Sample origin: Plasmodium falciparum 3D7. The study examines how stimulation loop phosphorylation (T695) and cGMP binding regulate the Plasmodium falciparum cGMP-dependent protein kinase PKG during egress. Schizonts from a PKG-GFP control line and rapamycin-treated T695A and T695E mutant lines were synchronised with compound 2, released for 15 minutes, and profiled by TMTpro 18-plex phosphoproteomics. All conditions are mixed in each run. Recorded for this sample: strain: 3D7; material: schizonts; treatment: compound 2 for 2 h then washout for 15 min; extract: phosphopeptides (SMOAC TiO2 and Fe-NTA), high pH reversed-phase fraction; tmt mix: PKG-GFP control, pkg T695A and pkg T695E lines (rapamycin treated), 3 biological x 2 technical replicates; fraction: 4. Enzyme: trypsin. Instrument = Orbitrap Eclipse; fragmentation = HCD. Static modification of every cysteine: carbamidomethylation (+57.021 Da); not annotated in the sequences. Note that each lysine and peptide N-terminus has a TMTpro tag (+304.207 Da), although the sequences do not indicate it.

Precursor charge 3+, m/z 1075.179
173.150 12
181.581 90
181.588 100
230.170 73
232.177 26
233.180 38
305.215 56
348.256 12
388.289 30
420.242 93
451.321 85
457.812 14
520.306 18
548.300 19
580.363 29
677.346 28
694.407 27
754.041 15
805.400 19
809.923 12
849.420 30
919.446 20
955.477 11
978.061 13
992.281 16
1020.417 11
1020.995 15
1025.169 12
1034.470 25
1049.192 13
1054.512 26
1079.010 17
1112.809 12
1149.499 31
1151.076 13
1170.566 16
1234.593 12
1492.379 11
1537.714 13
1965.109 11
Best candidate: DQEQNDDKDQTNDNNM[Oxidation]NEK (confident, 99%)
Theoretical neutral mass: 3222.5153 Da
Backbone bonds with an ion: 11 of 18
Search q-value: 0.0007
Protein match: Heat shock protein 110 (PF3D7_0708800, Q8IC01)
Protein positions: 557-575
Residues whose order the peaks leave open: K8-N14, N15-M16
Assigned peaks: y1 451.321 | y2 580.363 | y3 694.407 | y5 955.477 | b1 420.242 | b2 548.300 | b3 677.346 | b4 805.400 | b5 919.446 | b6 1034.470 | b7 1149.499 | y8-CH4SO 1234.593 | a2 520.306 | whole tag 305.215